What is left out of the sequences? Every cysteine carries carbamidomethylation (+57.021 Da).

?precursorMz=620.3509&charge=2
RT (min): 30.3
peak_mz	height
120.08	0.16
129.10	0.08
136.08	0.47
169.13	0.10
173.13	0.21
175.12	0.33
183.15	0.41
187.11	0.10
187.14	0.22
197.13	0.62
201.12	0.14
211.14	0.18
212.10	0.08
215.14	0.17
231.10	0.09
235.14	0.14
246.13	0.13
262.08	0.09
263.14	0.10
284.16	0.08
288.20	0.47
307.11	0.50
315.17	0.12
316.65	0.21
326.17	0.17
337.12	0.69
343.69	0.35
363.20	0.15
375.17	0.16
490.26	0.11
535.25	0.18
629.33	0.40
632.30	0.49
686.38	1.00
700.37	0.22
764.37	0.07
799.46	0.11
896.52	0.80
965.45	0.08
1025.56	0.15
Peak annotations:
- 175.12: y_1
- 288.20: y_2
- 490.26: y_4
- 686.38: y_6
- 343.69: y_6++
- 799.46: y_7
- 896.52: y_8
- 1025.56: y_9
- 215.14: b_2
- 197.13: b_2-H2O
- 326.17: b_3-H2O
- 187.14: a_2
- 183.15: int. PI-CO
- 187.11: int. VS
- 211.14: int. PI
- 231.10: int. TE
- 284.16: int. PVS
Peptide matches: {"ITEPIPVSDLR": "99%"}
Elemental formula: C55H94N14O18
Precursor error: +0.2 ppm
Explained intensity: 52%
Source protein: Receptor-type tyrosine-protein phosphatase eta (PTPRJ, Q12913)
Protein positions: 204-214
Taxon: Homo sapiens
Precursor neutral mass: 1238.687 Da
Stretches of unproven order: I1-T2, P6-V7, S8-D9

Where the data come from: The sample material stems from Homo sapiens. Sample conditions: material: urine; clinical group: healthy; extract: protein fraction (ultrafiltration retentate, digested); fraction: fraction 3-5; method: LC-MS/MS, Q Exactive. Dissociation method: HCD.